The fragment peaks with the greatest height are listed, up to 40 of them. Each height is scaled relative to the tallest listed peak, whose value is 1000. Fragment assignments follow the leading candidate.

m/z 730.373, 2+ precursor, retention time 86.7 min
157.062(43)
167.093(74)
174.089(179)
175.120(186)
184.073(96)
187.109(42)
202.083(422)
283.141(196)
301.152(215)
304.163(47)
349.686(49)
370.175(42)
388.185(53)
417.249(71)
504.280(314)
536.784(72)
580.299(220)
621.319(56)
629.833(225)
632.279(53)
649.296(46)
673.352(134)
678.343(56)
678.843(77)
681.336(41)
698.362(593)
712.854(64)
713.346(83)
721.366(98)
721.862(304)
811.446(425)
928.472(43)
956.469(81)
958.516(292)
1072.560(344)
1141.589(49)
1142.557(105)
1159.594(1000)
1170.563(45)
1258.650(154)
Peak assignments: y1 +R (175.120) | y2 +E (304.163) | y3 +L (417.249) | y4 +S (504.280) | y5 +H[+57.0215] (698.362) | y6 +L (811.446) | y7 +F (958.516) | y8 +N (1072.560) | y8^2+ (536.784) | y9 +S (1159.594) | y9^2+ (580.299) | y10 +V (1258.650) | y10^2+ (629.833) | y11^2+ +S (673.352) | b2 +NS (202.083) | b3 +V (301.152) | b4 +S (388.185) | b6 +NF (649.296) | b8 +LH[+57.0215] (956.469) | y5-NH3 (681.336) | y9-H2O (1141.589) | y9-NH3 (1142.557) | y10-NH3^2+ (621.319) | b2-H2O (184.073) | b3-H2O (283.141) | b4-H2O (370.175) | a2 (174.089) | a8 (928.472) | precursor-H2O^2+ (721.366) | precursor-NH3^2+ (721.862) | internal SV (187.109)
Candidate sequences:
  NSVSNFLH[+57.0215]SLER | 90%
From protein: Acetyl-CoA carboxylase 1 (ACACA, Q13085)
Position in protein: 646-657
Taxon: Homo sapiens
Observed mass: 1458.731 Da

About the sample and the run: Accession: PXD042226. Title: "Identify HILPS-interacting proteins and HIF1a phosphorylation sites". The sample was obtained from Homo sapiens. Sample details: material: RNA pull-down eluate; treatment: bait: biotinylated antisense HILPS RNA (control). The digesting enzyme was trypsin. MS2 spectra: HCD, acquired on Q Exactive.